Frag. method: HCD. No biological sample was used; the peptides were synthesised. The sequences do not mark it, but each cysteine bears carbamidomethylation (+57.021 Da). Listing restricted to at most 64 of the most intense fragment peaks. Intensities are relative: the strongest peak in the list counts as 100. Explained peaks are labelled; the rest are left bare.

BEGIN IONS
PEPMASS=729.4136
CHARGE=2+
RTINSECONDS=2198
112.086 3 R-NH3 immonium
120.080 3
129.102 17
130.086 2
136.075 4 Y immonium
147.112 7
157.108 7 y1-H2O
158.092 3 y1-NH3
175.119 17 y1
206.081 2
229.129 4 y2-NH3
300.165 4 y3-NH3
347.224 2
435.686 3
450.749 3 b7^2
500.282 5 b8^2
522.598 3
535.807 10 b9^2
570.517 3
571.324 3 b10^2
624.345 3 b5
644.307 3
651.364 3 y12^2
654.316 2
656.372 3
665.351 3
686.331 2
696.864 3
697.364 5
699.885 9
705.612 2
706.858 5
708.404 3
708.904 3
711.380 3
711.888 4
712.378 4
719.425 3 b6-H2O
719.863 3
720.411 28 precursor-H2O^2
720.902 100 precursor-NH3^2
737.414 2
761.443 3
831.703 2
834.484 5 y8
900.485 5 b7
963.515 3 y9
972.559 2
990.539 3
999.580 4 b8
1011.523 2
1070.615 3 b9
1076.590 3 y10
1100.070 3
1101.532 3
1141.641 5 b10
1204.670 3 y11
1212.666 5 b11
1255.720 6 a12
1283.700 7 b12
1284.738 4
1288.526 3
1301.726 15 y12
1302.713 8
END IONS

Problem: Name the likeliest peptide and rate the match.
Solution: RPQLELYVAAAAR
Estimated confidence: secure, 99%
Lower-ranked matches: -

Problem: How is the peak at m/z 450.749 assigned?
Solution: m/z 450.749 is b7^2: the first 7 residues (RPQLELY), charge 2+.

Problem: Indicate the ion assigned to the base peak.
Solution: m/z 720.902 is labelled precursor-NH3^2, which refers to the whole peptide after loss of ammonia.

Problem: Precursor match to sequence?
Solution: The theoretical value, m/z 729.4148, yields a relative error of -1.6 ppm.